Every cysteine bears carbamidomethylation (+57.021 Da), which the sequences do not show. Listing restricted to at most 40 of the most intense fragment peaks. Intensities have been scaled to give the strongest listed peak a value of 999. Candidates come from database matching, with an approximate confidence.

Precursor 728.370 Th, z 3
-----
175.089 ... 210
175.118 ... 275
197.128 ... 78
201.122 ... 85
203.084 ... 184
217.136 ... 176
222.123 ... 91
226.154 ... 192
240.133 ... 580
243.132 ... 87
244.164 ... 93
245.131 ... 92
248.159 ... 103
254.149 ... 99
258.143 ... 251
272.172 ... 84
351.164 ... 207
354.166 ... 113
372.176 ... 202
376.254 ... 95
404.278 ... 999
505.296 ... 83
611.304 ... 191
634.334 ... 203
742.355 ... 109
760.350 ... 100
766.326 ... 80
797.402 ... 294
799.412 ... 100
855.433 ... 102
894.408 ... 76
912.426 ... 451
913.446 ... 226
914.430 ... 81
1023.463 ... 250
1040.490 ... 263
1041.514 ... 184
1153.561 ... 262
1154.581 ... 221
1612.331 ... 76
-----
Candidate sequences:
  EKEELMLRLQDYEEKTK selected as M+1 (0.85)
  EKEELMLR[Deamidated]LQDYEEKTK (0.05)
Modified residues: none | Bond coverage: 10 of 16 | Precursor neutral mass: 2182.088 Da (M+1 peak) | Residues the ladder does not order: E1-K2, E3-M6, L7-R8, T16-K17
Fragment assignments (first sequence):
217.14  int LM-CO
240.13  b2-H2O
243.13  int EL
245.13  int LM
248.16  y2
258.14  b2
354.17  int EEL-H2O
372.18  int EEL
376.25  y3
505.30  y4
611.30  b5-H2O
634.33  y5
760.35  b6
797.40  y6
855.43  b7-H2O
894.41  y7-H2O
912.43  y7
1023.46  y8-NH3
1040.49  y8
1153.56  y9

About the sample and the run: Sample organism: Homo sapiens. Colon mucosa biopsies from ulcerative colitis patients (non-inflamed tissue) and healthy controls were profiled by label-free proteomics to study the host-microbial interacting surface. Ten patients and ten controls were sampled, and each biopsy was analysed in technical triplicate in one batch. Recorded for this sample: material: colon mucosa biopsy (sigmoid); clinical group: ulcerative colitis (non-inflamed tissue); method: nanoLC C18, Q Exactive Plus, positive DDA, label-free. Proteolytic enzyme: trypsin. Spectra were acquired by HCD fragmentation.